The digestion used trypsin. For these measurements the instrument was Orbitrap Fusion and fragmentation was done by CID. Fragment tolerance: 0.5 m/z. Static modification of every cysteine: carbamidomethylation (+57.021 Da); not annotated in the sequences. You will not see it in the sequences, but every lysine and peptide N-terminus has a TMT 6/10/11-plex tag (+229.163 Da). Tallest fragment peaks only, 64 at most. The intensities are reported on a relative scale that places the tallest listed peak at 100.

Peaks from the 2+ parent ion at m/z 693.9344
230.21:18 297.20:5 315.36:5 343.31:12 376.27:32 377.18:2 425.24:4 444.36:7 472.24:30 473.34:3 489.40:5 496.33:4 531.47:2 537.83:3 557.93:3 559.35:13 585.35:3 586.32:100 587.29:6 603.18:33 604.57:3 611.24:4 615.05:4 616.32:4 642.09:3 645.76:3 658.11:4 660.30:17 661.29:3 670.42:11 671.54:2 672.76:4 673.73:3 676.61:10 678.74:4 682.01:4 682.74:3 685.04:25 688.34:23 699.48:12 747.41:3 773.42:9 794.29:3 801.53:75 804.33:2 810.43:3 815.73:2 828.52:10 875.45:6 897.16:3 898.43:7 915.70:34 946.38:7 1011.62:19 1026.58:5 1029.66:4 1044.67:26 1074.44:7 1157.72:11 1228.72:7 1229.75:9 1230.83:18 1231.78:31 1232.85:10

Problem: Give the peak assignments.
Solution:
376.27 → y1 +K
489.40 → y2 +I
586.32 → y3 +P
699.48 → y4 +L
828.52 → y5 +E
915.70 → y6 +S
1044.67 → y7 +E
343.31 → b1 +L
472.24 → b2 +E
559.35 → b3 +S
688.34 → b4 +E
801.53 → b5 +L
898.43 → b6 +P
1011.62 → b7 +I
1026.58 → y7-H2O
670.42 → b4-H2O
315.36 → a1
444.36 → a2
531.47 → a3
660.30 → a4
773.42 → a5
685.04 → p-H2O^2+
377.18 → y1 13C
473.34 → b2 13C
587.29 → y3 13C
671.54 → b4-H2O 13C

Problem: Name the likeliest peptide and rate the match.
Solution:
1. LESELPIK, probability 99%

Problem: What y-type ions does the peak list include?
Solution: y1, y2, y3, y4, y5, y6 and y7.

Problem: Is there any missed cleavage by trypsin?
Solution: The peptide contains none.